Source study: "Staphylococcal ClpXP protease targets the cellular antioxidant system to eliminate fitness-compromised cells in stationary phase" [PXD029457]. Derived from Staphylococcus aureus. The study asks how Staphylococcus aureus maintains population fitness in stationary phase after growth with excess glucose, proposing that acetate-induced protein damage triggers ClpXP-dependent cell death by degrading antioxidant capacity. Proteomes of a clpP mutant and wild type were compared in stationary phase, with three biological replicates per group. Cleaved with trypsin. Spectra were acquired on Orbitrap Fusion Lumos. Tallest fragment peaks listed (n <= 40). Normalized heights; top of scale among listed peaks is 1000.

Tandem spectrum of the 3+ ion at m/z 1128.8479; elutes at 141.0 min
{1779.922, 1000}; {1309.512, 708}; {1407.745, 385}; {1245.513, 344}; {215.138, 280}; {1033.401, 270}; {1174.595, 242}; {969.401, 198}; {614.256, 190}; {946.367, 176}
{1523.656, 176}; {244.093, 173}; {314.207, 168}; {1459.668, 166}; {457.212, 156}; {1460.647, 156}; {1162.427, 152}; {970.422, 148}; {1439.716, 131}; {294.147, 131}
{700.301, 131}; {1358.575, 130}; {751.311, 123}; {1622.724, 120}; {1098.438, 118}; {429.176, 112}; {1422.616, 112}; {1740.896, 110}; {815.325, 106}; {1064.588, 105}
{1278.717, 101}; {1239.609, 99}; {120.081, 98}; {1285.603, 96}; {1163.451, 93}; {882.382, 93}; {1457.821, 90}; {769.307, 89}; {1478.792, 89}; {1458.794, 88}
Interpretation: NENANAATALTDVTTQFVTIFESMDNEYM[Oxidation]K
Conf.: secure
Modifications: oxidation on M29
Formula: C144H222N36O54S2
Monoisotopic mass: 3383.5174 Da
Precursor mass error: +1.3 ppm
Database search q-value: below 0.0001
Observed mass: 3383.522 Da
Identified fragments:
| m/z | ion |
|---|---|
| 120.081 | immonium F |
| 215.138 | internal-LT |
| 244.093 | b(2)+ |
| 294.147 | y(2)+ |
| 314.207 | internal-VTI |
| 429.176 | b(4)+ |
| 457.212 | y(3)+ |
| 614.256 | b(6)+ |
| 700.301 | y(5)+ |
| 769.307 | b(8)-NH3+ |
| 815.325 | y(6)+ |
| 946.367 | y(7)+ |
| 969.401 | y(8)-CH4SO+ |
| 1033.401 | y(8)+ |
| 1098.438 | y(9)-CH4SO+ |
| 1162.427 | y(9)+ |
| 1245.513 | y(10)-CH4SO+ |
| 1285.603 | b(13)+ |
| 1309.512 | y(10)+ |
| 1422.616 | y(11)+ |
| 1523.656 | y(12)+ |
| 1622.724 | y(13)+ |